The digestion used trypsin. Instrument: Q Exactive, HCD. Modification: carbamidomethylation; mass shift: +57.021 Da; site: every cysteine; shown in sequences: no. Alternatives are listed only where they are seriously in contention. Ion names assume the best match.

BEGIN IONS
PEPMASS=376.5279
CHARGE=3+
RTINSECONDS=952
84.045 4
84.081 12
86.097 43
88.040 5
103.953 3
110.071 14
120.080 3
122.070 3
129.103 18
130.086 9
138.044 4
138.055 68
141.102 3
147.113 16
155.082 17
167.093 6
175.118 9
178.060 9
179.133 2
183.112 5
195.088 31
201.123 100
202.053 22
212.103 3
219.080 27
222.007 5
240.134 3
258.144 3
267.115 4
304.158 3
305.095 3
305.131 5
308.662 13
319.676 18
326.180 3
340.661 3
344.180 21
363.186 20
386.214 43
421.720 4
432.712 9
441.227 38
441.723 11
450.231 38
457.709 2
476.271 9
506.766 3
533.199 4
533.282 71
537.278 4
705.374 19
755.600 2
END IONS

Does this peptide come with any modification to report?
No modifications to list.

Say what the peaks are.
y1 +K = 147.113; y3 +SE = 363.186; y4 +I = 476.271; y6 +TQ = 705.374; y7^2 +H = 421.720; y8^2 +G = 450.231; y9^2 +L = 506.766; b4^2 = 212.103; y1-18 = 129.103; y1-17 = 130.086; y8-18^2 = 441.227; y8-17^2 = 441.723; a1 = 88.040; a2 = 201.123; a3 = 258.144; int(GH-28) = 167.093; int(GH) = 195.088; E-18 immonium = 84.045; K-17 immonium = 84.081; L/I immonium = 86.097; H immonium = 110.071

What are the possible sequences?
DLGHTQISEK (prob. 0.99)

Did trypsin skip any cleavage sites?
Missed sites: 0.

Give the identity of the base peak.
m/z 201.123 is labelled a2, which refers to the first 2 residues (DL), charge 1+, minus CO.